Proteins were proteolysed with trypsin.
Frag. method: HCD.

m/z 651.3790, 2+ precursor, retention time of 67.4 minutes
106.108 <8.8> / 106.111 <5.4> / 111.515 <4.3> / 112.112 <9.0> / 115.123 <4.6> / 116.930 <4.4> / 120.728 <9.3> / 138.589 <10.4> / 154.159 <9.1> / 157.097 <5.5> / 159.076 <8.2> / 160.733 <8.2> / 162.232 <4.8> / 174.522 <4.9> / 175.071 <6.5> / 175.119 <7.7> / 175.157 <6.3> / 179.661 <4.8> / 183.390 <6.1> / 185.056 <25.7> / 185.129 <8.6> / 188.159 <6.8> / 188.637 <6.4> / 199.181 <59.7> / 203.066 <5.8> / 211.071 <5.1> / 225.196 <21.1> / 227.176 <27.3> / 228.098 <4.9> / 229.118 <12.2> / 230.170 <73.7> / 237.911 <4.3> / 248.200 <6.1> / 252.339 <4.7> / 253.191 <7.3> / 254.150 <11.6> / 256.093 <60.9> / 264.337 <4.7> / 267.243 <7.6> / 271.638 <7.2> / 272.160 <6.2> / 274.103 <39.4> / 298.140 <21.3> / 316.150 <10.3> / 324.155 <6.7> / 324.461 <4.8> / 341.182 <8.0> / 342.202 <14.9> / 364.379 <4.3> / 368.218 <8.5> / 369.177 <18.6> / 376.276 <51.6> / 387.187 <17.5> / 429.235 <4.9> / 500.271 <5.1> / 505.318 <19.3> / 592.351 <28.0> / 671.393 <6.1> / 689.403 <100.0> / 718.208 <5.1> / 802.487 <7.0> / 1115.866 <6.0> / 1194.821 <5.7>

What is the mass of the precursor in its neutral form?
Using (m/z − 1.00728) × 2, the mass is 1300.743 Da.

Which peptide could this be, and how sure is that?
LLDSAIPSEK[+229.1629] (prob. 99%)

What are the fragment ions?
376.276 [y1], 505.318 [y2], 592.351 [y3], 689.403 [y4], 802.487 [y5], 227.176 [b2], 342.202 [b3], 429.235 [b4], 500.271 [b5], 671.393 [y4-H2O], 199.181 [a2], 254.150 [int. SAI-H2O], 256.093 [int. DSA-H2O], 272.160 [int. SAI], 274.103 [int. DSA], 298.140 [int. LDS-H2O], 316.150 [int. LDS], 387.187 [int. LDSA], 230.170 [cleaved tag]

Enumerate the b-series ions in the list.
b2, b3, b4 and b5.

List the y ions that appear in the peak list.
y1, y2, y3, y4 and y5.

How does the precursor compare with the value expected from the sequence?
That is an error of -0.5 ppm, since the calculated m/z is 651.3793.

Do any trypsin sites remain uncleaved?
None were missed.